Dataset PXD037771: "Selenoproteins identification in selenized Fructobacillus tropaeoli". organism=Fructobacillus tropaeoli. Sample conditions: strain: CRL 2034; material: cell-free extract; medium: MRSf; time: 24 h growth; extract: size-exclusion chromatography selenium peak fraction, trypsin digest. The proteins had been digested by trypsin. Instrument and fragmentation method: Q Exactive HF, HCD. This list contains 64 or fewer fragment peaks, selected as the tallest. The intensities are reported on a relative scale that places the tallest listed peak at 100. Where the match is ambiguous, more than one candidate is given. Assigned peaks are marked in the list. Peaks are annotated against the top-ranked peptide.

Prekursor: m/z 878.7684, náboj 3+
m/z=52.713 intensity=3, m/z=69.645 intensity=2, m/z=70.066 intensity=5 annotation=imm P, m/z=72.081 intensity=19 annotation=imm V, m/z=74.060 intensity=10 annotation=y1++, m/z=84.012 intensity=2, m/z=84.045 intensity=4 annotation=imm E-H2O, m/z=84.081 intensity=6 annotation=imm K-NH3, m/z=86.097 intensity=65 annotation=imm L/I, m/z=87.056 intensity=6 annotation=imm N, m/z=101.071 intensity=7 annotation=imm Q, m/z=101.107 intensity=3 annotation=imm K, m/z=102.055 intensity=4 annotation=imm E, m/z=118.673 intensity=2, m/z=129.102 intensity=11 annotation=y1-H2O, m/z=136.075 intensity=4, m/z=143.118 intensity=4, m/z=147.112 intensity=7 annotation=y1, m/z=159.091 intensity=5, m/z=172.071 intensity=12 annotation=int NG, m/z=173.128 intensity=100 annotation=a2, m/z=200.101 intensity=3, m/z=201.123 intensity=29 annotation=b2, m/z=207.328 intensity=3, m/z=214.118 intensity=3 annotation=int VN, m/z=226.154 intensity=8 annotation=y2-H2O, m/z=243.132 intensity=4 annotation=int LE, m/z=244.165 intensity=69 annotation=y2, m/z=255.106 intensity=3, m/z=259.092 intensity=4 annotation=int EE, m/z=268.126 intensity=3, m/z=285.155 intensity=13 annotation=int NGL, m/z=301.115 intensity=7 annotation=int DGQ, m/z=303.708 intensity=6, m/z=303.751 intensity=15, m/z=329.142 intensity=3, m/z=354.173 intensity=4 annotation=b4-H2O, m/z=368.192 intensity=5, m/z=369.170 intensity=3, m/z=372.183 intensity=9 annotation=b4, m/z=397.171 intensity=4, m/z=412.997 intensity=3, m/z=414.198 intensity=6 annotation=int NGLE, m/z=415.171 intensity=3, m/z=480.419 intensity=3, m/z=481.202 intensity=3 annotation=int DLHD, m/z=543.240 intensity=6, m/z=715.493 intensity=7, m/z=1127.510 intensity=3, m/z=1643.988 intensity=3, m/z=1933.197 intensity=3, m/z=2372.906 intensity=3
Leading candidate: TVNGLEEIEDGQLIVDGQDLHDPK (possible, 60%)